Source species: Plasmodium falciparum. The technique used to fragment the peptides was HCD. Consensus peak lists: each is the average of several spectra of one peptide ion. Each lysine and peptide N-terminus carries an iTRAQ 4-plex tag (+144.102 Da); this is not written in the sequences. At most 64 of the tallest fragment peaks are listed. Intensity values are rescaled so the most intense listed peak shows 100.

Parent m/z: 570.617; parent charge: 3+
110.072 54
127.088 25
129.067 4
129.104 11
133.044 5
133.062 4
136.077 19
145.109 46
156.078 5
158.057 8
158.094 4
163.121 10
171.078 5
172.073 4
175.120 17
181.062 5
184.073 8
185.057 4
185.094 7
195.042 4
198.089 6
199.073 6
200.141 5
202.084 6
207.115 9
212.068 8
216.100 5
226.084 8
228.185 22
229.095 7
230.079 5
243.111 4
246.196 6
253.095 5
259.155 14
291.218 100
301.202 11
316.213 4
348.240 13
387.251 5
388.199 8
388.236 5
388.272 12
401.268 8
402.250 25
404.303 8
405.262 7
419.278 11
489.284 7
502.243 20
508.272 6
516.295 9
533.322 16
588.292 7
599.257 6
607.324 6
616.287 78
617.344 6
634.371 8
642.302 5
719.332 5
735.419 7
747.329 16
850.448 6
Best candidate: NENNMLDTTNQK
How sure: 0.99
Also possible: -
Mods: only the fixed ones
Chemical formula: C63[13C]6H116N20[15N]2O26S
Theoretical neutral mass: 1708.8294 Da
Residues the ladder does not order: none
Labelled peaks:
| m/z | ion |
|---|---|
| 291.218 | y1 |
| 419.278 | y2 |
| 533.322 | y3 |
| 634.371 | y4 |
| 735.419 | y5 |
| 850.448 | y6 |
| 259.155 | b1 |
| 388.199 | b2 |
| 502.243 | b3 |
| 616.287 | b4 |
| 747.329 | b5 |
| 401.268 | y2-H2O |
| 402.250 | y2-NH3 |
| 516.295 | y3-NH3 |
| 617.344 | y4-NH3 |
| 599.257 | b4-NH3 |
| 588.292 | a4 |
| 719.332 | a5 |
| 198.089 | internal TN-H2O |
| 216.100 | internal TN |
| 229.095 | internal NN |
| 243.111 | internal NQ |
| 145.109 | tag ion |